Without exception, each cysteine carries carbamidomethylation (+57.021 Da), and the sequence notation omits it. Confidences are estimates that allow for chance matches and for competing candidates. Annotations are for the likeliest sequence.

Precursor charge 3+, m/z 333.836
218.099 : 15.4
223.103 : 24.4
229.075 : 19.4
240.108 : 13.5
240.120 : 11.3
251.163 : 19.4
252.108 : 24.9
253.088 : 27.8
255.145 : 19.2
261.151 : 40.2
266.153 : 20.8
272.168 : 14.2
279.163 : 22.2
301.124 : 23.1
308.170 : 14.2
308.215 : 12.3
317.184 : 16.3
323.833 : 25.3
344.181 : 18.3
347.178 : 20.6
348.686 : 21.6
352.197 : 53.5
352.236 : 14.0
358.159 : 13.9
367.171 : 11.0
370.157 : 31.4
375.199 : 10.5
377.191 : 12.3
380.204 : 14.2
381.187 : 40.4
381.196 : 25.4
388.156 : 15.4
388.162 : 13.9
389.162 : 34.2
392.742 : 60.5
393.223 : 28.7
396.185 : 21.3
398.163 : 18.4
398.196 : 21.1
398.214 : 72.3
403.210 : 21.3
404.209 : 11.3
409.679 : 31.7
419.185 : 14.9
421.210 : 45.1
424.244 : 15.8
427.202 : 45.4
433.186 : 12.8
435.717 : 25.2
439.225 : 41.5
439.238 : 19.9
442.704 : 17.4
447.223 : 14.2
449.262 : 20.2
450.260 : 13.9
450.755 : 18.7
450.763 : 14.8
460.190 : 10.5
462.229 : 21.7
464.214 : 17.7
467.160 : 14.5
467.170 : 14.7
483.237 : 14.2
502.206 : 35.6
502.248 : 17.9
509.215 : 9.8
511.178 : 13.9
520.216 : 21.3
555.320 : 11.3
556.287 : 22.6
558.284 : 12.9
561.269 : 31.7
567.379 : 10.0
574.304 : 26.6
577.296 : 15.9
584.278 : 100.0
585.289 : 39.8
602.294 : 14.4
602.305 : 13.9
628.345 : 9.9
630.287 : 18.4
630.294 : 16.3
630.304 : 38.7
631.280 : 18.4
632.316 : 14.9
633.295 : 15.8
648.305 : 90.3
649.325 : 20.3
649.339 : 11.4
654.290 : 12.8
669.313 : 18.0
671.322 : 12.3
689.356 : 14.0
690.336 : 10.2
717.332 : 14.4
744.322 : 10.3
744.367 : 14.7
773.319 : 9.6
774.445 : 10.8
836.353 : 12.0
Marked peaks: 261.15 = y2; 352.20 = b3; 380.20 = y3-18; 381.19 = y3-17; 381.20 = y6^2; 388.16 = int(SYH); 398.21 = y3; 421.21 = b4-18; 427.20 = b7^2; 439.23 = b4; 561.27 = y4; 584.28 = b5-18; 602.29 = b5; 630.30 = y5-18; 631.28 = y5-17; 648.31 = y5; 744.37 = y6-17; 836.35 = b7-17
Top hit: HTISYHNK (prob. 0.99)
Monoisotopic mass: 998.4934 Da; Share of listed intensity explained: 32%; Cleavages seen: 6 of 7; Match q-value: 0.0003; Source protein: Gfo/Idh/MocA-like oxidoreductase N-terminal domain-containing protein (NEF87_004344, A0ABY6I026); Protein's organism: Candidatus Lokiarchaeum; Neutral mass: 998.486 Da; Order not fixed by the main ion series: H1-T2

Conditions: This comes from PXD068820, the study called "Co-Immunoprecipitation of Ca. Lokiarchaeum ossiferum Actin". The biological material was derived from Candidatus Lokiarchaeum ossiferum. Peptides were produced with trypsin as the protease. The measurements were made on timsTOF HT.